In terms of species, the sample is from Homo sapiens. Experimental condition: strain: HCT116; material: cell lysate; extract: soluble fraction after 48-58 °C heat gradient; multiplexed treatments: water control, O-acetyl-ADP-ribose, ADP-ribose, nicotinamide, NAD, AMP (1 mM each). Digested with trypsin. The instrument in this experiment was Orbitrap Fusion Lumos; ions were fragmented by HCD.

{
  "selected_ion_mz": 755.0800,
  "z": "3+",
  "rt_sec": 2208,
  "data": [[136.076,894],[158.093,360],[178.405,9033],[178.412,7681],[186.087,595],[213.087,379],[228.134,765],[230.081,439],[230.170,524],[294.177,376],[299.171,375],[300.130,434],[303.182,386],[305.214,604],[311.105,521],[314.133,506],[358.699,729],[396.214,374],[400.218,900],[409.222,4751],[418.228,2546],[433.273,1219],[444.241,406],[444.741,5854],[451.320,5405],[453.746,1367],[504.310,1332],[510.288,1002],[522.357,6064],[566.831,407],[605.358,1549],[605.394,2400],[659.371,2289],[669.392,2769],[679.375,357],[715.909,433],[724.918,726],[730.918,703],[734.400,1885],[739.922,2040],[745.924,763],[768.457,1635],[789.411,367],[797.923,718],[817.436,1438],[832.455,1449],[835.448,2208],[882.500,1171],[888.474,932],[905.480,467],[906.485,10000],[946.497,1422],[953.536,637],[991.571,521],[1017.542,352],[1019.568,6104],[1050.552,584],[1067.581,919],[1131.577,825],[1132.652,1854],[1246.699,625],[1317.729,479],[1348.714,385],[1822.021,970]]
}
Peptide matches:
1. [+304.2071]-QATETAILNANYM[+15.9949]AK[+304.2071] (prob. 0.99)
PTMs: a TMTpro tag on the N-terminus, oxidation on M13 and a TMTpro tag on K15; Elemental formula: C86[13C]14H165N21[15N]4O31S; Theoretical neutral mass: 2262.2175 Da; Error: +0.3 ppm; Protein match: Glycine dehydrogenase (decarboxylating), mitochondrial (GLDC, P23378); Neutral mass: 2262.218 Da; Residues whose order the peaks leave open: none
Marked peaks:
y1	451.320
y2	522.357
y3	669.392
y4	832.455
y5	946.497
y6	1017.542
y7	1131.577
y9^2+	679.375
b1	433.273
b2	504.310
b3	605.358
b4	734.400
b5	835.448
b6	906.485
b7	1019.568
b8	1132.652
b9	1246.699
b10	1317.729
y3-CH4SO	605.394
y4-CH4SO	768.457
y5-CH4SO	882.500
y6-CH4SO	953.536
y7-CH4SO	1067.581
b5-H2O	817.436
b6-H2O	888.474
a7	991.571
int NA-CO	158.093
int NA	186.087
int LN	228.134
int LNA	299.171
int NAN	300.130
int YM[+15.9949]	311.105
immonium Y	136.076
tag ion	305.214